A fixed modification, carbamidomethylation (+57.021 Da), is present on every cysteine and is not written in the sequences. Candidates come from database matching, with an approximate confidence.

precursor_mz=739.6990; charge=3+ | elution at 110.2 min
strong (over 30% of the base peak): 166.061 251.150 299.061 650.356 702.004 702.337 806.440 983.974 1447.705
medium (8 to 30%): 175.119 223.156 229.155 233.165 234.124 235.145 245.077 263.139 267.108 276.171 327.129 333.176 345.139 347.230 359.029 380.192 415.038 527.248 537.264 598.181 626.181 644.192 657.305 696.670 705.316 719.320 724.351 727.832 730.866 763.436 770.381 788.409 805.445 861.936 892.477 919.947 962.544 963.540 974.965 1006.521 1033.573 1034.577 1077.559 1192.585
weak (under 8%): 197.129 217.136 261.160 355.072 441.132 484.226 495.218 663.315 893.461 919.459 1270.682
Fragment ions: 702.337 is y19+++ isotope; 251.150 is b2; 702.004 is y19+++; 1447.705 is y14; 983.974 is y18++; 650.356 is y6; 724.351 is y14++; 537.264 is y5; 763.436 is y7; 223.156 is a2; 380.192 is b3; 788.409 is y15++; 727.832 is b13++; 1192.585 is y11; 333.176 is y3; 276.171 is internal FK; 892.477 is y8; 1006.521 is y9; 245.077 is internal ED; 345.139 is internal GTDA; 974.965 is y18-H2O++; 267.108 is internal HE; 1077.559 is y10; 719.320 is b13-NH3++; 861.936 is y16++; 770.381 is b6; 919.459 is y17++; 495.218 is b4; 663.315 is b12++
Proposed peptides: {"IHEDFKPGTDANEILGFGEK": "near certain"}
Precursor mass error: +0.1 ppm
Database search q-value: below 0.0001
Protein match: Phenylalanine--tRNA ligase beta subunit (pheT, O67620)
Taxon: Aquifex aeolicus
Measured neutral mass: 2216.075 Da

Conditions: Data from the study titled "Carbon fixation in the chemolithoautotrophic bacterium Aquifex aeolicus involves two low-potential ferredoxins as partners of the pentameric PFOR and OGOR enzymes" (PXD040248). Source species: Aquifex aeolicus. Proteins were digested with trypsin. Fragmentation by HCD; spectra measured on Q Exactive.